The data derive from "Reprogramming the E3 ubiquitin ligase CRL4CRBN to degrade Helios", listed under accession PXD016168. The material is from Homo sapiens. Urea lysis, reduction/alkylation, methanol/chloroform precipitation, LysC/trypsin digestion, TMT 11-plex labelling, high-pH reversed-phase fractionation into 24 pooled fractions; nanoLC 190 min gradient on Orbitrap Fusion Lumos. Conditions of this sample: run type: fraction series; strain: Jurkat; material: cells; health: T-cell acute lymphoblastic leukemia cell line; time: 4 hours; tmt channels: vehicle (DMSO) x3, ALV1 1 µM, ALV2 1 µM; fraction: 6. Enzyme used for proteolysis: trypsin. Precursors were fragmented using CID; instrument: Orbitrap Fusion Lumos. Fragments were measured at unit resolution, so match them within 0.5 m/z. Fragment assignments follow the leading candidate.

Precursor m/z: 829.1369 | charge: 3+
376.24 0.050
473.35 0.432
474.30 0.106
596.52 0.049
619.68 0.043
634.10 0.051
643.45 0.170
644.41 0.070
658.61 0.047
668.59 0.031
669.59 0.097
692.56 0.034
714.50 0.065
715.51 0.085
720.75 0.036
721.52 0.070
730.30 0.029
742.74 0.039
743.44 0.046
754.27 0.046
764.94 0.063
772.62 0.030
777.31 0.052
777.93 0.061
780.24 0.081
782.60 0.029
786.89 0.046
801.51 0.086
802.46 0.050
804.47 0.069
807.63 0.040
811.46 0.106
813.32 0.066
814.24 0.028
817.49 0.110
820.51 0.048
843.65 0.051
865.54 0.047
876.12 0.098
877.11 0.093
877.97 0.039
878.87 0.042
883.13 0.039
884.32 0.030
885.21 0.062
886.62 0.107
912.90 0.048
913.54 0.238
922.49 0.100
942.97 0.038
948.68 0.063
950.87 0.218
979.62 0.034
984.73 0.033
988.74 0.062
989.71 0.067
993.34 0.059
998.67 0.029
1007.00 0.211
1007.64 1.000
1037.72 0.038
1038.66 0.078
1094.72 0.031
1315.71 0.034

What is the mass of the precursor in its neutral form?
Mass (neutral) 2484.389 Da, computed as (m/z − 1.00728) × 3.

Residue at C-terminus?
The residue is lysine (K).

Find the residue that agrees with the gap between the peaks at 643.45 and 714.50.
gap=71.05; residue=alanine (A); residue mass=71.04

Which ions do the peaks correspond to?
473.35 (y2), 950.87 (b17^2), 1007.00 (b18^2), 643.45 (y4), 886.62 (b15^2), 474.30 (y2 13C), 669.59 (b11^2), 801.51 (y6), 644.41 (y4 13C), 714.50 (y5), 634.10 (b10^2), 376.24 (y1), 802.46 (y6 13C), 668.59 (b4)

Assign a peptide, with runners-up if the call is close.
[TMT6plex]-NNPLYHAGAVAFSISAGIPK[TMT6plex]
Reliability: secure, 99%

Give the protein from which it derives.
E3 ubiquitin-protein ligase UBR5 (UBR5, O95071), residues 538 to 557.

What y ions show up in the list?
y1, y2, y4, y5 and y6.

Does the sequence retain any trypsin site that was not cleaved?
Missed sites: 0.

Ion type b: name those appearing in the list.
b4, b10, b11, b15, b17 and b18.